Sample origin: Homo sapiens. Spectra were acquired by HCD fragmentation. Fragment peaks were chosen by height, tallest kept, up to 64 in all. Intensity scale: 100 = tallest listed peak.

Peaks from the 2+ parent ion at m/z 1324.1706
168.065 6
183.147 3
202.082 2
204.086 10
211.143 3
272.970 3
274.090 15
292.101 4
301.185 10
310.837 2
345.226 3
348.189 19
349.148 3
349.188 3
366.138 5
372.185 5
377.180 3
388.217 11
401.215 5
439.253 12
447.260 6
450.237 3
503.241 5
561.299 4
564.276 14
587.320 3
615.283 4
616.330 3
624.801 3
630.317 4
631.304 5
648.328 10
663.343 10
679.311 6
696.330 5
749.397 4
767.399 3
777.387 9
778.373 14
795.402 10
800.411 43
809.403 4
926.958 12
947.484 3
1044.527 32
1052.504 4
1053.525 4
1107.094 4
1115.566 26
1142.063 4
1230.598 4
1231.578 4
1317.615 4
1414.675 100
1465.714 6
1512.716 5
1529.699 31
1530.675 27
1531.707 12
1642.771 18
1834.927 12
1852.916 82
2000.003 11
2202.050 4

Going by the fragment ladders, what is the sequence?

Precursor m/z 1324.1706, charge 2+, neutral mass 2646.327 Da.

The y series goes from the C-terminus, and its starting value is water plus a proton (19.018):
y(n) 301.185: +282.167 = an open gap
y(n) 388.217: +87.032 = S
y(n) 503.241: +115.024 = D
y(n) 616.330: +113.089 = L/I
y(n) 800.411: +184.081 = a gap that may be P + S (this step gives no order)
y(n) 947.484: +147.073 = F
y(n) 1044.527: +97.043 = P
y(n) 1115.566: +71.039 = A
y(n) 1230.598: +115.032 = D
y(n) 1317.615: +87.017 = S
y(n) 1414.675: +97.060 = P
y(n) 1529.699: +115.024 = D
y(n) 1642.771: +113.072 = L/I
y(n) 1852.916: +210.145 = a gap that may be L/I + P (this step gives no order)
y(n) 2000.003: +147.087 = F
The gap from the last y ion to the whole peptide (MH+) is 647.33, which corresponds to an open gap

Here is the b series, read from the N-terminus and starting from a proton (1.007):
b(n) 348.189: +347.182 = an open gap
b(n) 447.260: +99.071 = V
b(n) 561.299: +114.039 = N
b(n) 648.328: +87.029 = S
b(n) 795.402: +147.074 = F

Putting the steps together: {347.182}VNSF{210.145}LDPSDAPF{184.081}LDS{282.167}. This is not a full sequence. L stands for leucine or isoleucine, which have the same mass.

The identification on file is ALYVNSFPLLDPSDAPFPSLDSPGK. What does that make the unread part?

ALY weighs 347.185, for the gap of 347.182.
PL weighs 210.137, for the gap of 210.145.
PS weighs 184.085, for the gap of 184.081.
PGK weighs 282.169, for the gap of 282.167.
The whole peptide comes to 2646.322 Da, against 2646.327 measured.

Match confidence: very strong, 99%
Labelled peaks: 183.15: int PL-CO | 202.08: int NS | 211.14: int PL | 301.19: y3 | 348.19: b3 | 349.15: int NSF | 377.18: int YVN | 388.22: y4 | 439.25: int PLLD | 447.26: b4 | 503.24: y5 | 561.30: b5 | 616.33: y6 | 630.32: b6-H2O | 631.30: b6-NH3 | 648.33: b6 | 767.40: a7 | 777.39: b7-H2O | 778.37: b7-NH3 | 795.40: b7 | 800.41: y8 | 926.96: y18++ | 947.48: y9 | 1044.53: y10 | 1115.57: y11 | 1142.06: y22-NH3++ | 1230.60: y12 | 1317.62: y13 | 1414.68: y14 | 1529.70: y15 | 1642.77: y16 | 1834.93: y18-H2O | 1852.92: y18 | 2000.00: y19